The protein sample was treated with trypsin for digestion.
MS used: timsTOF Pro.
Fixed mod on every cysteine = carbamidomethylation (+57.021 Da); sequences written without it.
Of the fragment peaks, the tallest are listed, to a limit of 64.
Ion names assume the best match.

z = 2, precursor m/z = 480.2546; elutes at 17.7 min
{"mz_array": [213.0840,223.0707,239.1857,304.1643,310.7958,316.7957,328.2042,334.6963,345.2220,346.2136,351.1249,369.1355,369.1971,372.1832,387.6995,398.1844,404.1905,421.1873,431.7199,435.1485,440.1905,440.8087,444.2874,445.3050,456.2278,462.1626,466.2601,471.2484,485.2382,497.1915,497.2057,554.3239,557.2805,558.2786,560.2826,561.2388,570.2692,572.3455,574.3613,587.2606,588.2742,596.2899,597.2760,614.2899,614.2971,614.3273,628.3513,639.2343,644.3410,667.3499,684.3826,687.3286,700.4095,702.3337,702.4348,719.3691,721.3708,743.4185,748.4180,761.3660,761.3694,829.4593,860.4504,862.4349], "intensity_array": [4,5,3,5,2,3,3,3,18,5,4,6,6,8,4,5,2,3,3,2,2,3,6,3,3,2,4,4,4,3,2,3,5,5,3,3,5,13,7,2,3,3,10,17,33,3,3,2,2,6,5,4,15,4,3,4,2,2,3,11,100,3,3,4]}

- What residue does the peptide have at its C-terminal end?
  Arginine, written R.

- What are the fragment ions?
    369.20 y3 +GHR
  456.23 y4 +S
  557.28 y5 +T
  614.30 y6 +G
  761.37 y7 +F
  860.45 y8 +V
  346.21 b3 +VVF
  596.29 y6-H2O
  597.28 y6-NH3
  372.18 y7-H2O^2
  328.20 b3-H2O
  471.25 precursor-H2O^2
  304.16 int(VFG)

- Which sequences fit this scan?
  VVFGTSGHR [confident]